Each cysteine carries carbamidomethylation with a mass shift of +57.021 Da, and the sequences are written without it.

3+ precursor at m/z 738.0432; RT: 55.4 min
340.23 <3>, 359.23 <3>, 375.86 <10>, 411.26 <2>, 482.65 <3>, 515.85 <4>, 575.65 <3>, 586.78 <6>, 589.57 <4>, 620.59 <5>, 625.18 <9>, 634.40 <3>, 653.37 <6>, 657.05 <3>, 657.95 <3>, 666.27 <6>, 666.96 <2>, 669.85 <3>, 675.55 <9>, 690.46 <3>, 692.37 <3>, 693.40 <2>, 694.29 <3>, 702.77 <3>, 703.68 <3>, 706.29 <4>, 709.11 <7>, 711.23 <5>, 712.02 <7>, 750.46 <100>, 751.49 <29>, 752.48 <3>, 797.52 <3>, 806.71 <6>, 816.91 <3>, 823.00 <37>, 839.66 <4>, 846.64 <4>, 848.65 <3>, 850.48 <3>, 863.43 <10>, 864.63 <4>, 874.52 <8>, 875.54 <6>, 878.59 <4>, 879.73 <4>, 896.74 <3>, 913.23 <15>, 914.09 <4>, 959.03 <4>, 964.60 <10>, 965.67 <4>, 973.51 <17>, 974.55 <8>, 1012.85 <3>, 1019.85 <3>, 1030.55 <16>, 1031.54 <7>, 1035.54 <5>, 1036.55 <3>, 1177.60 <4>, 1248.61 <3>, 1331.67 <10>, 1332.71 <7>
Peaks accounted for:
411.26 → y3
653.37 → y5
750.46 → y6
375.86 → y6(2+)
863.43 → y7
964.60 → y8
1035.54 → y9
620.59 → y11(2+)
340.23 → b3
874.52 → b7
973.51 → b8
1030.55 → b9
515.85 → b9(2+)
1177.60 → b10
1248.61 → b11
675.55 → b12(2+)
1331.67 → b12-H2O
625.18 → b11(2+) or y16(3+)
864.63 → y7+i
965.67 → y8+i
974.55 → b8+i
1031.54 → b9+i
1036.55 → y9+i
1332.71 → b12-H2O+i
Suggested sequence: [Gln->pyro-Glu]-QDIDKQYVGFATLPNQVHR
Chance of being right: 99%
Mods: cyclisation to pyroglutamate on the N-terminus; Chemical formula: C99H150N28O30; Monoisotopic mass: 2211.1073 Da; Observed mass: 2211.108 Da

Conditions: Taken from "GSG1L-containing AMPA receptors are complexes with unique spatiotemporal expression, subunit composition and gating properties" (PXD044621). Source organism: Rattus norvegicus. Affinity purification from solubilized rat brain membranes; SDS-PAGE, silver stain, lanes cut in two, in-gel trypsin digestion; nano-LC C18 reversed phase, Orbitrap Elite, positive ESI, CID top-10 data-dependent acquisition. Conditions of this sample: material: brain membranes; extract: affinity purified protein complexes, in-gel tryptic digest. The enzyme used for digestion was trypsin. The mass spectrometer used for acquisition was LTQ Orbitrap Elite. Fragment tolerance: 0.5 m/z.